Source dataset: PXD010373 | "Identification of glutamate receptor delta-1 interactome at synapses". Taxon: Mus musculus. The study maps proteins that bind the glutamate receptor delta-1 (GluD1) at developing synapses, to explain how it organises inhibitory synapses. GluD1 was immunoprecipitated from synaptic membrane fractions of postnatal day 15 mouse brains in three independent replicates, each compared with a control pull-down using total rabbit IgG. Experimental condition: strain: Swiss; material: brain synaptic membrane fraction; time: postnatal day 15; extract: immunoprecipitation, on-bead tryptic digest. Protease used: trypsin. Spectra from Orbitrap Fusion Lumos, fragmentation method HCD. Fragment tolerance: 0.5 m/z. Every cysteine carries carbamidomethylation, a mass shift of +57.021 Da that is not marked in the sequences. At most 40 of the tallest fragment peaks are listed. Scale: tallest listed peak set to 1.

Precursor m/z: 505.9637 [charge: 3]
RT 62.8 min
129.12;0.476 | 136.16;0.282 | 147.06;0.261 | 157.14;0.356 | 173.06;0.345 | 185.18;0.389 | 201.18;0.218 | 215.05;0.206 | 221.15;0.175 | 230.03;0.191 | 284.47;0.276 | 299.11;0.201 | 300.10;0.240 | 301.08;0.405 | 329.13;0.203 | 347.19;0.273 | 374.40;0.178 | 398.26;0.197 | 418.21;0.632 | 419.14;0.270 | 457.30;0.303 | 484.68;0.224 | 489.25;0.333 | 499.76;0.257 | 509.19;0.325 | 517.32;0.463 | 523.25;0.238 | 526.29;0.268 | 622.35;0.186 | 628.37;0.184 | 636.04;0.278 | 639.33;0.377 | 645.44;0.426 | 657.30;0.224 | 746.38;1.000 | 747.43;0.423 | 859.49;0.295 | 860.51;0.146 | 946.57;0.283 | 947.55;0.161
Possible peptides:
#1 LAGSQLSITQVASIK, 0.99
Modifications: none; Monoisotopic mass: 1514.8668 Da; Precursor mass error: +1.6 ppm; Matched intensity: 57%; Bonds covered: 10 of 14; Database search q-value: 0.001; Protein match: RAS protein activator like 2 (Rasal2, E9PW37); Protein positions: 880-894; Species: Mus musculus; Residues whose order the peaks leave open: L1-A2, G3-Q5, S13-I14
Interpreted peaks: {"y1-H2O": 129.12, "y1": 147.06, "a2": 157.14, "b2": 185.18, "b4 or b7^2+": 329.13, "y3": 347.19, "y4": 418.21, "b5": 457.30, "y5": 517.32, "y6-NH3": 628.37, "b7-H2O": 639.33, "y6": 645.44, "b7": 657.30, "y7": 746.38, "y7 isotope": 747.43, "y8": 859.49, "y8 isotope": 860.51, "y9": 946.57, "y9 isotope": 947.55}